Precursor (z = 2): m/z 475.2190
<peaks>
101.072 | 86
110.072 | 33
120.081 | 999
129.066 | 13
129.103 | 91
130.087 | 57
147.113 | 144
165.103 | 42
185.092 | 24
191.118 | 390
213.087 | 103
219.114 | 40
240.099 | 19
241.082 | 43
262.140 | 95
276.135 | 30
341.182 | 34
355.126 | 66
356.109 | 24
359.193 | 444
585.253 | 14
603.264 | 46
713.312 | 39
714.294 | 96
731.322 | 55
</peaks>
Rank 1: AFQEDPDK
Probability correct: 0.99
Modified residues: none; Chemical formula: C41H60N10O16; Explained intensity: 92%; Backbone bonds with an ion: 5 of 7; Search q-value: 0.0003; Order taken from the database: A1-F2, E4-D5
Peaks accounted for:
120.081  F immonium
359.193  y3
191.118  a2
147.113  y1
213.087  internal-DP
714.294  y6-NH3
262.140  y2
129.103  y1-H2O
101.072  Q immonium
130.087  y1-NH3
731.322  y6
603.264  y5
219.114  b2
713.312  y6-H2O
341.182  y3-H2O
276.135  internal-FQ
185.092  internal-DP-CO
585.253  y5-H2O

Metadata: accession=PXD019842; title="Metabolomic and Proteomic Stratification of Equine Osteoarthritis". This sample is of Equus caballus origin. Synovial fluid from horses with varying osteoarthritis severity was analysed by label-free proteomics, both native and after ProteoMiner depletion. The study aims to find protein markers that stratify osteoarthritis severity. The sample: material: synovial fluid; extract: ProteoMiner depleted. Enzyme used for proteolysis: trypsin. Instrument: Q Exactive.